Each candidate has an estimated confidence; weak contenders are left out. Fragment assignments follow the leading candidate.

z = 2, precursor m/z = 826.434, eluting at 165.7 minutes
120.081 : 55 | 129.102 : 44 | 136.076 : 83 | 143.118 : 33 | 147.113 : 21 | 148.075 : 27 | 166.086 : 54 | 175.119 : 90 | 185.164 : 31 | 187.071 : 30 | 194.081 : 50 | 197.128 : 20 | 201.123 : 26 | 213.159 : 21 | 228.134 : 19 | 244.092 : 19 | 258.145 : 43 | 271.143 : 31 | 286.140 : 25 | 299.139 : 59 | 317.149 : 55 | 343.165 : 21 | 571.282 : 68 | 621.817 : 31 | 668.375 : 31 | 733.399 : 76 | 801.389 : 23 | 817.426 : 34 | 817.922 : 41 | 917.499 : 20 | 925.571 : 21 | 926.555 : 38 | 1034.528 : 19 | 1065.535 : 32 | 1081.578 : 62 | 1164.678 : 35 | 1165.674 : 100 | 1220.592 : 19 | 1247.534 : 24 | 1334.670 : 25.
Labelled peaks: {"Imm-F": 120.08, "y1": 175.12, "b2": 187.07, "b5": 571.28, "y12 2+": 733.40, "precursor-H2O 2+": 817.43, "precursor-NH3 2+": 817.92, "y9": 1081.58}
Leading candidate: ADRLDFQQLSFGVR
ID confidence: low

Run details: Sample conditions: organism: Synechococcus; treatment: cyanophage infection. Proteins were proteolysed with trypsin. Data were collected with HCD fragmentation on Q Exactive.